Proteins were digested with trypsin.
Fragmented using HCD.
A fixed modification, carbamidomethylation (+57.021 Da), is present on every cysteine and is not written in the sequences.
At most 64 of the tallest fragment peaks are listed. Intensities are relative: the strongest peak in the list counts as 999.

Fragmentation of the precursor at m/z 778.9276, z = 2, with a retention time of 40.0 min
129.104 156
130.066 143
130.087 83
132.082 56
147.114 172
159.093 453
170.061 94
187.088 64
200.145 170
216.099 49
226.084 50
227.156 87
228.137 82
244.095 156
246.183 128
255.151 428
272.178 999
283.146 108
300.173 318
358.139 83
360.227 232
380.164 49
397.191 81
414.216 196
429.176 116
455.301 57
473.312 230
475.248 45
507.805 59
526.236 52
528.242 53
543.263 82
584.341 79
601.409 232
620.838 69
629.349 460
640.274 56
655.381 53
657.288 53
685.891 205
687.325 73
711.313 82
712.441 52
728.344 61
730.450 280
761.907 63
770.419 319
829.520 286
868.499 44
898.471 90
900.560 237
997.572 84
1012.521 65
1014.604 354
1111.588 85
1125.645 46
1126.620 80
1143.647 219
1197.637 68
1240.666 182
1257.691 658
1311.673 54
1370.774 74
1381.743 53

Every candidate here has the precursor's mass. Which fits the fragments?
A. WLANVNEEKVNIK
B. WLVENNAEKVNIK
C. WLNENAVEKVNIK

C; WLNENAVEKVNIK.

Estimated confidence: confident
Interpreted peaks: 129.104 -> y1-H2O, 130.087 -> y1-NH3, 147.114 -> y1, 159.093 -> Imm-W, 216.099 -> internal NE-CO, 226.084 -> internal NE-H2O, 228.137 -> internal LN, 244.095 -> internal NE, 272.178 -> a2, 300.173 -> b2, 358.139 -> internal NEN, 397.191 -> b3-NH3, 414.216 -> b3, 429.176 -> internal NENA, 455.301 -> y4-H2O, 473.312 -> y4, 507.805 -> y9++, 526.236 -> b4-NH3, 543.263 -> b4, 601.409 -> y5, 620.838 -> y11-NH3++, 629.349 -> y11++, 640.274 -> b5-NH3, 685.891 -> y12++, 711.313 -> b6-NH3, 712.441 -> y6-H2O, 728.344 -> b6, 730.450 -> y6, 770.419 -> precursor-NH3++, 829.520 -> y7, 900.560 -> y8, 997.572 -> y9-NH3, 1014.604 -> y9, 1125.645 -> y10-H2O, 1126.620 -> y10-NH3, 1143.647 -> y10, 1240.666 -> y11-NH3, 1257.691 -> y11, 1370.774 -> y12